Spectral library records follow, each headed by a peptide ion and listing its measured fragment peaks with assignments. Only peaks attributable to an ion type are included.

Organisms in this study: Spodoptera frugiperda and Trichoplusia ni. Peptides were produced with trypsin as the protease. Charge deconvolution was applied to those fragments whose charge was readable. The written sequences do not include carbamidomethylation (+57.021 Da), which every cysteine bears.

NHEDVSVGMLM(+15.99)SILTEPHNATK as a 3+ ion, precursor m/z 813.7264
110.072/298 [Imm-H]; 129.103/232 [y1-H2O];
147.113/253 [y1]; 201.124/148 [internal SI];
215.139/118 [internal LT]; 235.080/151 [b2-NH3];
235.119/123 [internal PH]; 252.109/296 [b2];
348.158/191 [internal LM(+15.99)S]; 433.243/123 [y4];
440.222/536 [y8-H2O^2]; 595.247/251 [b5];
664.265/132 [b6-H2O]; 667.353/999 [y6];
682.285/118 [b6]; 763.344/201 [b7-H2O];
838.369/534 [b8]; 897.440/441 [y8];
969.411/644 [b9]; 1010.525/509 [y9];
1082.496/300 [b10]
Confidence: 99%

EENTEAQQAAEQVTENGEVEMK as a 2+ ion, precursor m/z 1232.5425
129.102/160 [y1-H2O]; 147.113/255 [y1];
198.087/173 [internal NT-H2O]; 200.103/161 [internal AQ];
216.098/307 [internal NT]; 231.098/225 [a2];
241.082/258 [b2-H2O]; 259.092/252 [b2];
278.154/495 [y2]; 328.162/173 [internal AQQ];
345.140/178 [a3]; 355.125/290 [b3-H2O];
373.135/190 [b3]; 389.186/433 [y3-H2O];
407.196/314 [y3]; 456.173/418 [b4-H2O];
474.183/183 [b4]; 506.265/423 [y4];
585.212/403 [b5-H2O]; 603.224/159 [b5];
656.251/248 [b6-H2O]; 692.329/454 [y6];
806.372/540 [y7]; 935.414/313 [y8];
983.402/250 [b9-H2O]; 1036.460/999 [y9];
1135.530/415 [y10]; 1246.565/225 [y11-NH3];
1263.587/257 [y11]; 1392.630/357 [y12];
1463.668/494 [y13]; 1534.706/481 [y14];
1645.740/189 [y15-NH3]
Confidence: 99%